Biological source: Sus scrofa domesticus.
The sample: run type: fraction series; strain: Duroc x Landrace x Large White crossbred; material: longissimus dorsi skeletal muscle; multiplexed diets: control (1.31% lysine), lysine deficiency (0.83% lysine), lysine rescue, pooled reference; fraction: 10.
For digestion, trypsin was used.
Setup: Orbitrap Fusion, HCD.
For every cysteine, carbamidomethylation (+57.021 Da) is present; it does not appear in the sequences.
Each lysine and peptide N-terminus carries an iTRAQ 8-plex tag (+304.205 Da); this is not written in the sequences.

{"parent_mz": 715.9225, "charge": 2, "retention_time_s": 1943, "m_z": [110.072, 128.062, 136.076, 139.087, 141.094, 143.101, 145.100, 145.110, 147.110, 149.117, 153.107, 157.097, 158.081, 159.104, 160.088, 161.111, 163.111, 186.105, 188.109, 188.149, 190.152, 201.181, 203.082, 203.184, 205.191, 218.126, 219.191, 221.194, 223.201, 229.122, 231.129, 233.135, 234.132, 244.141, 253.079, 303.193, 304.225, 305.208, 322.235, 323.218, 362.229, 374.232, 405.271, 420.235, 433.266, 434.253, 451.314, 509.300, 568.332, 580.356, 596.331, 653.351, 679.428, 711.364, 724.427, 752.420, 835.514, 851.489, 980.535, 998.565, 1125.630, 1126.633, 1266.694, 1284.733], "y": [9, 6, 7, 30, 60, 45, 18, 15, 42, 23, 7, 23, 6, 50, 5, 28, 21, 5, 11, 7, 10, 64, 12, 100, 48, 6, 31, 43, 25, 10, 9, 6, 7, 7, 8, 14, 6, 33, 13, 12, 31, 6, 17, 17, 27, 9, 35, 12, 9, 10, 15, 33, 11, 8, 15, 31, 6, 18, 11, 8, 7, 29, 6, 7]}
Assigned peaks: y1+ (451.314), b4+ (653.351), b5+ (752.420), b1+ (362.229), b2+ (433.266), b6+ (851.489), a2+ (405.271), b3+ (596.331), a5+ (724.427), y3+ (679.428), b7+ (980.535), y2+ (580.356), a3+ (568.332), y6+ (998.565), imm Y (136.076), y5+ (835.514)
Top hit: GAYGVVEK
ID confidence: very high
PTMs: only the fixed ones | Formula: C51[13C]14H107N15[15N]2O18 | Intensity explained: 23% | Observed mass: 1429.830 Da